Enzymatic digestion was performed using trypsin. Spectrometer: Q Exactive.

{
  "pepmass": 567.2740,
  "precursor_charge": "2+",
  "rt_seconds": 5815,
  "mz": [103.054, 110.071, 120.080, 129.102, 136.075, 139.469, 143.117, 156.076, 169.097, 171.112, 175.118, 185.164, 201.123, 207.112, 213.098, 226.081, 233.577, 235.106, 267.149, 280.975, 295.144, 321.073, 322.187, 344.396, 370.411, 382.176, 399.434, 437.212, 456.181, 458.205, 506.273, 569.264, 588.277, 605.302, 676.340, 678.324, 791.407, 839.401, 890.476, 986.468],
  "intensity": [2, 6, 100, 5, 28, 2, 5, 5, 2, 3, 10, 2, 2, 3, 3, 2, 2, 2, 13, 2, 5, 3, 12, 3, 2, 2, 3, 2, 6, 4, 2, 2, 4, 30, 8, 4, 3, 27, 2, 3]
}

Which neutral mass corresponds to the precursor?
Take the m/z, subtract 1.00728, multiply what remains by 2, and you get 1132.533 Da.

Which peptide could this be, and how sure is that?
#1 FFYAPADFR 99%

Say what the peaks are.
[(120.080, "immonium F"), (136.075, "immonium Y"), (169.097, "AP internal"), (175.118, "y1"), (207.112, "YA-CO internal"), (235.106, "YA internal"), (267.149, "a2"), (295.144, "b2"), (322.187, "y2"), (382.176, "FYA internal"), (437.212, "y3"), (458.205, "b3"), (588.277, "y5-NH3"), (605.302, "y5"), (676.340, "y6"), (839.401, "y7"), (986.468, "y8")]

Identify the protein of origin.
CDP-diacylglycerol--serine O-phosphatidyltransferase PssA (pssA, P23830, Escherichia coli), residues 29 to 37.

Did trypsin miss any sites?
None present.

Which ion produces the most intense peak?
The peak at m/z 120.080 is assigned to immonium F, which represents the immonium ion of phenylalanine.

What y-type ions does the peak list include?
y1, y2, y3, y5, y6, y7 and y8.